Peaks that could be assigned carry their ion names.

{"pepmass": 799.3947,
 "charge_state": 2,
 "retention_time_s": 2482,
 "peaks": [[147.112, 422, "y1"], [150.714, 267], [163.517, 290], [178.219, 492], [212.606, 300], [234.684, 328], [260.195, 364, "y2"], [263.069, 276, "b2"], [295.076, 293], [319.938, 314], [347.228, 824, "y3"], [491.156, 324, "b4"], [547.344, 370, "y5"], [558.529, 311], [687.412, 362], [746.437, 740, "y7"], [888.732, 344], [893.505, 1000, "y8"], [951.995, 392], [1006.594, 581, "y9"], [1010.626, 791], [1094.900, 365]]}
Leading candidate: M(ox)DNNTLFAQSISLK
Confidence: 0.99
Modifications: oxidation on M1 | Elemental formula: C68H112N18O24S | Monoisotopic mass: 1596.7818 Da | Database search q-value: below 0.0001 | Protein: Phosphoenolpyruvate carboxykinase (ATP) (pckA, A5FK68) | Residues: 1-14 | Organism: Flavobacterium johnsoniae | Residues whose order the peaks leave open: M1-D2, A8-Q9, S10-I11

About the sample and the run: Sample origin: Flavobacterium johnsoniae UW101. Experimental condition: strain: UW101; extract: SDS-PAGE gel bands, trypsin digest. Proteolytic enzyme: trypsin. Acquired on Orbitrap Fusion Lumos.